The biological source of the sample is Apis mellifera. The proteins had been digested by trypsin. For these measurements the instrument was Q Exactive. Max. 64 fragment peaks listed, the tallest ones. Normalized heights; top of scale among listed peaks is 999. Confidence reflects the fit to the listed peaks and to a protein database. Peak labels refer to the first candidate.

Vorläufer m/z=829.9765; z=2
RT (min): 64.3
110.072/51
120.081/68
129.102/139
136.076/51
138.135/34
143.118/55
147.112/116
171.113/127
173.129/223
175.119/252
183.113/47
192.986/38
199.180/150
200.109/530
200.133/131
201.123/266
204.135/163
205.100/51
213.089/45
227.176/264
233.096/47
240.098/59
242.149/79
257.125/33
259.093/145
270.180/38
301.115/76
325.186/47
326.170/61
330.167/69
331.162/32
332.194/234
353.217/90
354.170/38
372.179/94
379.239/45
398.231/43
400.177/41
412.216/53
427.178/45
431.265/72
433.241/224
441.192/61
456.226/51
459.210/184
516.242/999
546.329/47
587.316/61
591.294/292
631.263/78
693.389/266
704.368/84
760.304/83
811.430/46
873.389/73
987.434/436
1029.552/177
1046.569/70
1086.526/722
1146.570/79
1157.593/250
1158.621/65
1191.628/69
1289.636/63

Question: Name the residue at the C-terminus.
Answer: K (lysine).

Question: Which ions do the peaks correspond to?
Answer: y1 +K = 147.11 | y2 +G = 204.14 | y3 +Q = 332.19 | y4 +T = 433.24 | y5 +L = 546.33 | y6 +F = 693.39 | y10 = 1191.63 | b2 +LL = 227.18 | y1-H2O = 129.10 | y9-NH3 = 1046.57 | y10-H2O++ = 587.32 | a2 = 199.18 | imm(F) = 120.08

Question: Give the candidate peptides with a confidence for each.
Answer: LLLQQQEIFLTQGK (confident)
Likely co-fragmented peptide: GLVTMAGPDIIC(cam)VGAGK (2+, m/z 829.93): b2 = 171.11 | b3 = 270.18 | y5 = 431.27 | y6 = 591.29 | y12 = 1157.59